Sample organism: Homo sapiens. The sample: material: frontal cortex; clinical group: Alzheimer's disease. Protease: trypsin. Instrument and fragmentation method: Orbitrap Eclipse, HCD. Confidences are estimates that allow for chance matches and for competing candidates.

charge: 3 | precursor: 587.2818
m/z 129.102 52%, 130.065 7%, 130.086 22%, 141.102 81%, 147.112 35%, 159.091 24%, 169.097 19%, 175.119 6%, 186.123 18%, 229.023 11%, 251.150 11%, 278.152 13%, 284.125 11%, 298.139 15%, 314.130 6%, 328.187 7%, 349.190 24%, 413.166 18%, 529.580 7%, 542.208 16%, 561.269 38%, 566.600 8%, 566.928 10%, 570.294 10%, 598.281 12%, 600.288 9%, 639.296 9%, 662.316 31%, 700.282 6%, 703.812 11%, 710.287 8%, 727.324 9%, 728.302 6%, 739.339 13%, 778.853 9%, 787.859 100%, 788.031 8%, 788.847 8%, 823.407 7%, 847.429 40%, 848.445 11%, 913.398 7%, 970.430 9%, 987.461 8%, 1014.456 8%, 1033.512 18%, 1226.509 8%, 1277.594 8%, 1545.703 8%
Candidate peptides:
1. [+57.0215]-KPAEDEWGKTPDAMK: fair, 70%
2. K[+57.0215]PAEDEWGKTPDAMK: speculative, 20%
Source protein: Ferritin light chain (FTL, P02792)
Residues: 84-98
Measured neutral mass: 1758.824 Da
Ion assignments, assuming the first: y14^2 (787.859) | y1-18 (129.102) | y8 (847.429) | y5 (561.269) | y1 (147.112) | y6 (662.316) | y3 (349.190) | W immonium (159.091) | y1-17 (130.086) | b3-17^2 (169.097) | b1 (186.123) | internal-PAED (413.166) | y9 (1033.512) | internal-PAEDE (542.208) | internal-PAE (298.139) | y13^2 (739.339) | y2 (278.152) | b5 (598.281) | internal-PDA (284.125) | y12^2 (703.812) | y11^2 (639.296) | b6 (727.324) | y14-18^2 (778.853) | b10^2 (600.288) | b8 (970.430) | y11 (1277.594) | b7 (913.398)